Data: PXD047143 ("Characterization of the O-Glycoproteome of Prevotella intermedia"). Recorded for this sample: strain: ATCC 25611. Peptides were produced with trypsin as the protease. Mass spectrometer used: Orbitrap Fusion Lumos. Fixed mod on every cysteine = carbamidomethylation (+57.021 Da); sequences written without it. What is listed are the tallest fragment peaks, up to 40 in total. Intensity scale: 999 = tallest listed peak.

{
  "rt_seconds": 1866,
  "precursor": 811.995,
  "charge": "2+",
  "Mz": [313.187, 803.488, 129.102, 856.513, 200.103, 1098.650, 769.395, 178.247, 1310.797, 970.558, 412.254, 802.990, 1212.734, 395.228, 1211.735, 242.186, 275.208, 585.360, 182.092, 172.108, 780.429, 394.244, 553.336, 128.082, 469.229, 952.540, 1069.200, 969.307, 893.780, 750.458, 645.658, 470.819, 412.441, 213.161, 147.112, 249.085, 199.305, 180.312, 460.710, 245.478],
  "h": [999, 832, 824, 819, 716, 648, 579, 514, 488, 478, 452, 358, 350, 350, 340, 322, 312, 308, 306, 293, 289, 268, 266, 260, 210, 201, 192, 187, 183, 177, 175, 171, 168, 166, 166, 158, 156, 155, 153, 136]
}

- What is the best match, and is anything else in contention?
  QAIVLKNPELELKK
Estimated probability: 99%

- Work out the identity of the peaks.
  129.102 → y1-H2O
147.112 → y1
172.108 → a2
182.092 → b2-H2O
200.103 → b2
213.161 → internal IV
242.186 → internal LK
275.208 → y2
313.187 → b3
394.244 → b4-H2O
395.228 → b4-NH3
412.254 → b4
469.229 → internal PELE
802.990 → parent-H2O(2+)
803.488 → parent-NH3(2+)
856.513 → y7
952.540 → y8-H2O
970.558 → y8
1098.650 → y9
1211.735 → y10
1212.734 → y10 M+1
1310.797 → y11

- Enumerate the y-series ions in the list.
  y1, y2, y7, y8, y9, y10 and y11.

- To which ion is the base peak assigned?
  It is b3 at m/z 313.187: the first 3 residues (QAI), charge 1+.

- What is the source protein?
  NigD-like protein (CTM62_06805, A0A2D3L795), residues 146 to 159 (other genes whose proteins hold it: 4).

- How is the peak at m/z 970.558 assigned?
  The peak at m/z 970.558 belongs to y8, i.e. the last 8 residues (NPELELKK), charge 1+.